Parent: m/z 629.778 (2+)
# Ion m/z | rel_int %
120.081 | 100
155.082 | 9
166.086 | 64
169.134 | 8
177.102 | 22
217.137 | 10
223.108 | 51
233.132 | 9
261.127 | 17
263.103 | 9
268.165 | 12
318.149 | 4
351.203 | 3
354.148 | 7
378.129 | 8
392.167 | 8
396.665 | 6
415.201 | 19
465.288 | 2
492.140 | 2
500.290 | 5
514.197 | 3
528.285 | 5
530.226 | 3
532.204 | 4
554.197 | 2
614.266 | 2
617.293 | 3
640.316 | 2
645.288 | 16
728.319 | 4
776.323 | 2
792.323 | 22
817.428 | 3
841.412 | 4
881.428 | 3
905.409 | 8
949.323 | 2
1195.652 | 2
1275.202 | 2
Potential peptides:
#1 FDDPGLM[+15.9949]LMGF (prob. 99%)
Mods: oxidation on M7; Molecular formula: C57H83N11O17S2; Intensity explained: 83%; Backbone bonds with an ion: 8 of 10; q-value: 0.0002; Measured neutral mass: 1257.541 Da; Residues the ladder does not order: F1-D2, P4-G5
Ions assigned: {"120.081": "Imm-F", "166.086": "y1", "223.108": "y2", "792.323": "b7", "415.201": "int(PGLM[+15.9949])", "261.127": "int(LM[+15.9949])", "645.288": "b6", "268.165": "int(PGL)", "155.082": "int(PG)", "263.103": "b2", "233.132": "int(LM[+15.9949]-CO)", "905.409": "b8", "392.167": "int(M[+15.9949]LM)", "378.129": "b3", "354.148": "y3", "528.285": "int(PGLM[+15.9949]L)", "841.412": "b8-CH4SO", "318.149": "int(GLM[+15.9949])", "532.204": "b5", "817.428": "y8-CH4SO", "514.197": "b5-H2O", "881.428": "y8", "617.293": "a6", "614.266": "y5"}

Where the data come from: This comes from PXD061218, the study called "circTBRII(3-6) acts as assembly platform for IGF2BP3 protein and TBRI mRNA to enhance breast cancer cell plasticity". Sample species: Homo sapiens. Sample conditions: strain: MDA-MB-231; material: cell lysate; extract: RNA pull-down with biotinylated antisense probe, on-bead tryptic digest. The sample was digested using trypsin. Peptides were fragmented with HCD and the spectra were recorded on Orbitrap Exploris 480.